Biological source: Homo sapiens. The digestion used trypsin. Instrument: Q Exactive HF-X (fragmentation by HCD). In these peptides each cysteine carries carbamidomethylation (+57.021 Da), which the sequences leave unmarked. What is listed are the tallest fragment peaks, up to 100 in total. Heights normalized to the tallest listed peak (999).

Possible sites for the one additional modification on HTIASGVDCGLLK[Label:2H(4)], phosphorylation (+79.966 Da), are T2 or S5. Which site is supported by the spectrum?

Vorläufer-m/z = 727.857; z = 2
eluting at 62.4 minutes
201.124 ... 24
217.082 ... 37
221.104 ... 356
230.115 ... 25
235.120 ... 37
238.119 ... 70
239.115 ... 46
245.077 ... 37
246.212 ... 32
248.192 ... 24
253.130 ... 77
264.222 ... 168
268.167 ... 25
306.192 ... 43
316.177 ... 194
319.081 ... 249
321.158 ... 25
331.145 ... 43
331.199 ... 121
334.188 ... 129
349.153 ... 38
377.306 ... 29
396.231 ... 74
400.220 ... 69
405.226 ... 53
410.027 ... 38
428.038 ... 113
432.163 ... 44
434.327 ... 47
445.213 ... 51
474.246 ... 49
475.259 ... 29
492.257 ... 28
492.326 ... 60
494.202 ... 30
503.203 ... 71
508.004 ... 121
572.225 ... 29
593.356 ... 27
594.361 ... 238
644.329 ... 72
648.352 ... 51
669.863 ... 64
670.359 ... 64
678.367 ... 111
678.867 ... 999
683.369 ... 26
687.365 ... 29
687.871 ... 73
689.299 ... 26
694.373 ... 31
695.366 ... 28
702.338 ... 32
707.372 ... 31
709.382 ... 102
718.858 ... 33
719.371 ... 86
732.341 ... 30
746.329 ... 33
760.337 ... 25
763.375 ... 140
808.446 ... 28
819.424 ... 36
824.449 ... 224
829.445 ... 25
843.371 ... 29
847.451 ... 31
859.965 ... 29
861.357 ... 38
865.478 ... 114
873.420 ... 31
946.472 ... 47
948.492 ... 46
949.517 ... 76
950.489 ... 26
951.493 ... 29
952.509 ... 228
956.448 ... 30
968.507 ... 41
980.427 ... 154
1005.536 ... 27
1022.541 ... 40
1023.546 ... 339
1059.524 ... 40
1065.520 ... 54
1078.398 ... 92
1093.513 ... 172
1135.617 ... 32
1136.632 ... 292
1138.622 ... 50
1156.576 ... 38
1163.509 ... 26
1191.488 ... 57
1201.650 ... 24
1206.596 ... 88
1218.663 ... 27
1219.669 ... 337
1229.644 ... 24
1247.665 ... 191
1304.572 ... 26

Site assignment: T2 (HT[Phospho]IASGVDCGLLK[Label:2H(4)]). On the basis of b2 at 319.081, y10 at 1023.546 and y11 at 1136.632, the site that fits is T2, not S5.

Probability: 0.99
Assigned peaks:
y2 264.222
y3 377.306
y4 434.327
y5 594.361
y6 709.382
y7 808.446
y8 865.478
y9 952.509
y10 1023.546
y11 1136.632
b2 319.081
b3 432.163
b4 503.203
b7 746.329
b8 861.357
b10 1078.398
b11 1191.488
b12 1304.572
y2-H2O 246.212
y10-H2O 1005.536
y12-H3PO4 1219.669
b2-H3PO4 221.104
b3-H3PO4 334.188
b4-H3PO4 405.226
b5-H3PO4 492.257
b5-H2O 572.225
b7-H3PO4 648.352
b8-H3PO4 763.375
b10-H3PO4 980.427
b11-H3PO4 1093.513
b12-H3PO4 1206.596
p-H3PO4++ 678.867
p-H2O++ 718.858
internal-CGL 331.145